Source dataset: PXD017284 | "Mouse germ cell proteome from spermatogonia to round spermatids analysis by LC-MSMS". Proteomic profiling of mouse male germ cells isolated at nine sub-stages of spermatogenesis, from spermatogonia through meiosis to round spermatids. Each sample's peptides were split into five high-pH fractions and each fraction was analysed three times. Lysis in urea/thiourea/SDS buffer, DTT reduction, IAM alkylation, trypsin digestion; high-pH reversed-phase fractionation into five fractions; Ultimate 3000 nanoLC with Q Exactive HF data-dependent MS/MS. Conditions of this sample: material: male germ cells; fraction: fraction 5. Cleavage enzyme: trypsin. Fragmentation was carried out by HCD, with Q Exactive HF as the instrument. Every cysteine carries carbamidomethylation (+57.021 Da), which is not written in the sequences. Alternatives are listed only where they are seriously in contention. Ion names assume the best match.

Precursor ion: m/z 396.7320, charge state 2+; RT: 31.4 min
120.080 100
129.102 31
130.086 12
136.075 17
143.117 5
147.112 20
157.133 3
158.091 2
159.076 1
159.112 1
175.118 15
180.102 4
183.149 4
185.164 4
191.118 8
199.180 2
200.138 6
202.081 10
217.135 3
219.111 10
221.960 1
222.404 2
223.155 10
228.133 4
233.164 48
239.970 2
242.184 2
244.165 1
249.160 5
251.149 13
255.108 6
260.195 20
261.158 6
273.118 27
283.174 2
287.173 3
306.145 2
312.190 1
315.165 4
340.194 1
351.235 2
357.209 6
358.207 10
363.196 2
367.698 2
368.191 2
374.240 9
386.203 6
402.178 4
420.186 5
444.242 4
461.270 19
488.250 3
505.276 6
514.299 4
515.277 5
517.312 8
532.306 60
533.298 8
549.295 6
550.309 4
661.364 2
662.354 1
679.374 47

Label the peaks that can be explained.
| m/z | ion |
|---|---|
| 120.080 | imm(F) |
| 129.102 | y1-18 |
| 130.086 | y1-17 |
| 147.112 | y1 |
| 159.076 | internal-AS |
| 191.118 | internal-FA-28 |
| 200.138 | internal-NL-28 |
| 202.081 | internal-SN |
| 219.111 | internal-FA |
| 228.133 | internal-NL |
| 233.164 | a2 |
| 242.184 | y2-18 |
| 255.108 | internal-ASN-18 |
| 260.195 | y2 |
| 261.158 | b2 |
| 273.118 | internal-ASN |
| 306.145 | internal-FAS |
| 315.165 | internal-SNL |
| 340.194 | y6^2+ |
| 357.209 | y3-17 |
| 374.240 | y3 |
| 386.203 | internal-ASNL |
| 420.186 | internal-FASN |
| 444.242 | y4-17 |
| 461.270 | y4 |
| 514.299 | y5-18 |
| 515.277 | y5-17 |
| 532.306 | y5 |
| 661.364 | y6-18 |
| 662.354 | y6-17 |
| 679.374 | y6 |

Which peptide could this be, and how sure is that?
1. IFASNLK (0.99)

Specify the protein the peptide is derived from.
Bystin (Bysl, O54825), residues 235 to 241.

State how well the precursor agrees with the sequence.
The error is -5.9 ppm relative to the theoretical m/z of 396.7343.

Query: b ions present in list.
b2.

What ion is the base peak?
At m/z 120.080 the ion is imm(F), which denotes the immonium ion of phenylalanine.